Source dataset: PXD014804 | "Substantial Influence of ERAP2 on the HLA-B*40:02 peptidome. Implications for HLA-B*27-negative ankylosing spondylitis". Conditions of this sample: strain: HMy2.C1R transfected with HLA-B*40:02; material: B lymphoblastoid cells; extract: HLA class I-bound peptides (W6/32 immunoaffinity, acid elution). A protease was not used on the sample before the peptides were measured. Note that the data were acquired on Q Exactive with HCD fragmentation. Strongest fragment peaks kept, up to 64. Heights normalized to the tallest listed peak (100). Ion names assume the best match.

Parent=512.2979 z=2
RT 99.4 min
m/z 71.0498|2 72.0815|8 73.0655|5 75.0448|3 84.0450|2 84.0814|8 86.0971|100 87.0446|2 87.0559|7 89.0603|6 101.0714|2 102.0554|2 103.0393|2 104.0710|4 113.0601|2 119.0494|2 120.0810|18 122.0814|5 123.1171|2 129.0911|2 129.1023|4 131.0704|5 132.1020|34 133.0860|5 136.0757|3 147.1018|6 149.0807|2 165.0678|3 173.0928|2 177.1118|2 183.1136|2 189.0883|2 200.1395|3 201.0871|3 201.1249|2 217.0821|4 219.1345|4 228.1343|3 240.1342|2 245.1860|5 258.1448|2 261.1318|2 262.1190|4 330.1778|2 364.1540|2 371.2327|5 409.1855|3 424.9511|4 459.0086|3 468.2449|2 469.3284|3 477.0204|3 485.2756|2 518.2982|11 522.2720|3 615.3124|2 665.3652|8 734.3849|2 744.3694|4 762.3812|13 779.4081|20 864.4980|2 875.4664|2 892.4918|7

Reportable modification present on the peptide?
No, nothing to report.

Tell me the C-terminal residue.
L/I (leucine or isoleucine).

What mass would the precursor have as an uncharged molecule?
Applying (m/z − 1.00728) × 2 yields 1022.581 Da.

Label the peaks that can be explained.
84.0450 (E-18 immonium), 84.0814 (K-17 immonium), 86.0971 (L/I immonium), 87.0559 (N immonium), 102.0554 (E immonium), 120.0810 (F immonium), 132.1020 (y1), 200.1395 (int. NI-28), 228.1343 (int. NI), 240.1342 (b2-18), 245.1860 (y2), 258.1448 (b2), 262.1190 (int. FN), 371.2327 (b3), 409.1855 (int. FFN), 518.2982 (b4), 522.2720 (int. IFFN), 665.3652 (b5), 762.3812 (b6-17), 779.4081 (b6), 864.4980 (a7), 875.4664 (b7-17), 892.4918 (b7)

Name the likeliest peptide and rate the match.
KEIFFNIL (prob. 0.99)

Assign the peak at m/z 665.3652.
That peak, m/z 665.3652, is b5: the first 5 residues (KEIFF), charge 1+.

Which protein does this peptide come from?
Protein OS-9 (OS9, Q13438), residues 619 to 626.